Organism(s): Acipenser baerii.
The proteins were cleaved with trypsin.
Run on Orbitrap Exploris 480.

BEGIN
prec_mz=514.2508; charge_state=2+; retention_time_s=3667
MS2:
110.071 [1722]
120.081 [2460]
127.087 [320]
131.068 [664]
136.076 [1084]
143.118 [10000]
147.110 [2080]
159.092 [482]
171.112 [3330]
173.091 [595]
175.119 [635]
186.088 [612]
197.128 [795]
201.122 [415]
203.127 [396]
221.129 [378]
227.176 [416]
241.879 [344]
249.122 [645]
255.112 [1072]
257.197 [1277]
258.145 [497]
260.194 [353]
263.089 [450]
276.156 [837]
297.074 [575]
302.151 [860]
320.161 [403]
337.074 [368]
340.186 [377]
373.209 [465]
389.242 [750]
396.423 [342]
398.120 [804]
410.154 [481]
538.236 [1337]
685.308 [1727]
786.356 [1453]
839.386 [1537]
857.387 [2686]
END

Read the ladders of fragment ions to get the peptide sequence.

A neutral mass of 1026.487 Da follows from the precursor at m/z 514.2508 with charge 2+.

We read the y series from the C-terminus, starting from water plus a proton (19.018):
y1 147.110: +128.092 = K
y2 276.156: +129.046 = E
y3 389.242: +113.086 = L/I
y4 538.236: +148.994 = C(+45.99)
y5 685.308: +147.072 = F
y6 786.356: +101.048 = T
y7 857.387: +71.031 = A
Difference between MH+ and the last y ion: 170.11 = a gap consistent with A + V, or G + L/I

The steps fix [170.11 Da]ATFC[Methylthio]LEK, where a mass stands for residues that they leave open. Leu and Ile weigh the same, so both are written L.

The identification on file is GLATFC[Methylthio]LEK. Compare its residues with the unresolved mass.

170.11 = GL (calculated 170.106)
Whole peptide: calculated 1026.488 Da, measured 1026.487.

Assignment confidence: 0.99
Identified fragments: 120.081 imm F, 143.118 a2, 147.110 y1, 171.112 b2, 173.091 int(AT), 221.129 int(TF-CO), 249.122 int(TF), 258.145 y2-H2O, 263.089 int(C[Methylthio]L), 276.156 y2, 297.074 int(FC[Methylthio]), 302.151 int(ATF-H2O), 320.161 int(ATF), 389.242 y3, 398.120 int(TFC[Methylthio]), 410.154 int(FC[Methylthio]L), 538.236 y4, 685.308 y5, 786.356 y6, 839.386 y7-H2O, 857.387 y7